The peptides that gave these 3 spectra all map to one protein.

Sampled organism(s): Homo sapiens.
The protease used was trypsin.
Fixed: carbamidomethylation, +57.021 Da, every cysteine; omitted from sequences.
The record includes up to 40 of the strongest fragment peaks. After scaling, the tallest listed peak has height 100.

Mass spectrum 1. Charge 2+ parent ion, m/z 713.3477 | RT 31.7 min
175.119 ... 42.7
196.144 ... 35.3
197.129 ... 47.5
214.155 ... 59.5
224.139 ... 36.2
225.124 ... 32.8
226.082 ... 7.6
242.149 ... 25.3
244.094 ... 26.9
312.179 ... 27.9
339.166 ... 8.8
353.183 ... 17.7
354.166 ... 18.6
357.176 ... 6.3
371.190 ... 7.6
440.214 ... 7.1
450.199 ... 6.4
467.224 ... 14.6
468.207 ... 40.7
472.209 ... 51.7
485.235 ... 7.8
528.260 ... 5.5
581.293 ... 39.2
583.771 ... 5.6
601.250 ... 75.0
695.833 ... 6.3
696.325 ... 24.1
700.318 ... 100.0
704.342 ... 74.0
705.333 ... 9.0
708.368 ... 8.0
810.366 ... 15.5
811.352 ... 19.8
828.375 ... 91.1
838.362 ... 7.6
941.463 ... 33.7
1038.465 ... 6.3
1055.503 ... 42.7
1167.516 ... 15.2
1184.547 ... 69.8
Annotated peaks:
mz,ion
175.12,y1+ +R
312.18,y2+ +H
472.21,y3+ +C
601.25,y4+ +E
700.32,y5+ +V
828.38,y6+ +Q
941.46,y7+ +L
1055.50,y8+ +N
528.26,y8++
1184.55,y9+ +E
242.15,b2+ +QL
371.19,b3+ +E
485.24,b4+ +N
810.37,y6-H2O+
811.35,y6-NH3+
1167.52,y9-NH3+
583.77,y9-H2O++
224.14,b2-H2O+
225.12,b2-NH3+
353.18,b3-H2O+
354.17,b3-NH3+
467.22,b4-H2O+
468.21,b4-NH3+
581.29,b5-NH3+
708.37,b6-H2O+
214.16,a2+
704.34,precursor-H2O++
226.08,int EN-H2O
244.09,int EN
339.17,int LEN-H2O
357.18,int LEN
Peptide call: QLENLQVECHR, very strong, 99%

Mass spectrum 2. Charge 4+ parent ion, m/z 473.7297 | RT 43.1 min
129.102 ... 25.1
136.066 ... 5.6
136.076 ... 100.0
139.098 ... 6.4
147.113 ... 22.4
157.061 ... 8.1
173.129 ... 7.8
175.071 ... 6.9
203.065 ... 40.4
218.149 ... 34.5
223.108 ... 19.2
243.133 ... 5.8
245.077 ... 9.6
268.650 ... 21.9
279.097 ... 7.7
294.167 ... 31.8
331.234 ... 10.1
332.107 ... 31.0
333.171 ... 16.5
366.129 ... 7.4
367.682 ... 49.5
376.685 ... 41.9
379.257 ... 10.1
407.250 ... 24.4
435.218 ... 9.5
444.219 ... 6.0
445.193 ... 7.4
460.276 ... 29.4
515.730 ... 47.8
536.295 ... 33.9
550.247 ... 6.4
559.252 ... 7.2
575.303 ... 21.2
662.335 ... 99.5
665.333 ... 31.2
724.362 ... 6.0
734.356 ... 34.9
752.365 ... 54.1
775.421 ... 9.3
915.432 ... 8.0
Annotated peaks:
mz,ion
147.11,y1+ +K
218.15,y2+ +A
331.23,y3+ +L
460.28,y4+ +E
575.30,y5+ +D
662.34,y6+ +S
775.42,y7+ +L
294.17,b2+ +RH
407.25,b3+ +L
536.30,b4+ +E
268.65,b4++
665.33,b5+ +E
333.17,b5++
752.37,b6+ +S
376.69,b6++
915.43,b7+ +Y
515.73,b8++ +D
559.25,b9++ +S
129.10,y1-H2O+
734.36,b6-H2O+
367.68,b6-H2O++
550.25,b9-H2O++
379.26,a3+
175.07,int DS-CO
203.07,int DS
243.13,int LE
245.08,int DE
279.10,int YD
332.11,int SDE
366.13,int SYD
445.19,int LSDE
136.08,Y immonium
Peptide call: RHLEESYDSLSDELAK, very strong, 99%

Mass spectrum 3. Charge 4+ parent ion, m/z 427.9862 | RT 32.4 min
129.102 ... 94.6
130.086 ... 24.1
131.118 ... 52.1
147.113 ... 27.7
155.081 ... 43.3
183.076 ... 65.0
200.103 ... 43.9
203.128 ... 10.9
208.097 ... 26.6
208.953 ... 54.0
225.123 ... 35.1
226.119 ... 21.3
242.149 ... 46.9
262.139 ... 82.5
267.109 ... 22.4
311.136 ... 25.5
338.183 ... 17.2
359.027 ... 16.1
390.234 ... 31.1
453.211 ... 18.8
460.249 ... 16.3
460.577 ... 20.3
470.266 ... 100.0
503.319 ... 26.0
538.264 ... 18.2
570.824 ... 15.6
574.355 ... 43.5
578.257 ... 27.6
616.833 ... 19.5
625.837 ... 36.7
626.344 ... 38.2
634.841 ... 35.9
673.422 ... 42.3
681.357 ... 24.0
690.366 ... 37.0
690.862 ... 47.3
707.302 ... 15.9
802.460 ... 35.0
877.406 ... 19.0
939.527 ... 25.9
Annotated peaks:
mz,ion
147.11,y1+ +K
262.14,y2+ +D
390.23,y3+ +K
503.32,y4+ +L
574.36,y5+ +A
673.42,y6+ +V
802.46,y7+ +E
939.53,y8+ +H
470.27,y8++
634.84,y11++ +ETV
242.15,b2+ +LQ
129.10,y1-H2O+
130.09,y1-NH3+
625.84,y11-H2O++
690.37,y12-NH3++
225.12,b2-NH3+
200.10,int QA
267.11,int HE
338.18,int TVH
626.34,y11-H2O++ isotope
690.86,y12-NH3++ isotope
Peptide call: LQAQETVHEVALKDK, very strong, 99%

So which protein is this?
Kinesin heavy chain isoform 5A (KIF5A, Q12840).

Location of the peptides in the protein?
QLENLQVECHR (607-617), RHLEESYDSLSDELAK (655-670), LQAQETVHEVALKDK (671-685).

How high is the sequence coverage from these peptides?
Covered: 42 of 1032 residues = 4%.